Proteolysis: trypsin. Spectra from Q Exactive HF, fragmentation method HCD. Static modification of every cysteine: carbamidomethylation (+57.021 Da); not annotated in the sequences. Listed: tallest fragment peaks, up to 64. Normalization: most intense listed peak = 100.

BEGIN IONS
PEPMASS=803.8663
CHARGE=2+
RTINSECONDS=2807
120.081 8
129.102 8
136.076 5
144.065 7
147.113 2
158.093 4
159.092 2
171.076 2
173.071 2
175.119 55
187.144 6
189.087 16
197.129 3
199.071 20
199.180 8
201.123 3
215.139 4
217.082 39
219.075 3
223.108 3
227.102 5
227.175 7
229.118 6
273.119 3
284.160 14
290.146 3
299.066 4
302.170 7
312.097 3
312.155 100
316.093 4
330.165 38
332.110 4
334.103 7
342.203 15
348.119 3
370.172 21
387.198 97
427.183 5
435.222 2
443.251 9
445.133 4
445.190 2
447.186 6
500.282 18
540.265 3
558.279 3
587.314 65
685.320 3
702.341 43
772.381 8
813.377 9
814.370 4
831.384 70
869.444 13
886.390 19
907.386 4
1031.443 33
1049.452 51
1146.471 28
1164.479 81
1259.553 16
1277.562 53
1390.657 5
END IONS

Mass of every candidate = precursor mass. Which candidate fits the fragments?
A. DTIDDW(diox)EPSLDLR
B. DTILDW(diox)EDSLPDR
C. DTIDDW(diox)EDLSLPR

B = DTILDW(diox)EDSLPDR. How many b and y ions match? 6 for A, 15 for B and 6 for C.

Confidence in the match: high, 90%
Assignments: 175.119 is y1; 290.146 is y2; 387.198 is y3; 500.282 is y4; 587.314 is y5; 702.341 is y6; 831.384 is y7; 1049.452 is y8; 1164.479 is y9; 1277.562 is y10; 1390.657 is y11; 217.082 is b2; 330.165 is b3; 443.251 is b4; 558.279 is b5; 158.093 is y1-NH3; 273.119 is y2-NH3; 370.172 is y3-NH3; 685.320 is y6-NH3; 813.377 is y7-H2O; 1031.443 is y8-H2O; 1146.471 is y9-H2O; 1259.553 is y10-H2O; 199.071 is b2-H2O; 312.155 is b3-H2O; 540.265 is b5-H2O; 189.087 is a2; 302.170 is a3; 187.144 is TI-CO internal; 197.129 is TI-H2O internal; 199.180 is IL-CO internal; 201.123 is SL internal; 215.139 is TI internal; 227.175 is IL internal; 229.118 is LD internal; 332.110 is EDS internal; 334.103 is DW(diox) internal; 342.203 is ILD internal; 348.119 is W(diox)E internal; 445.190 is EDSL internal; 447.186 is LDW(diox) internal; 159.092 is Imm-W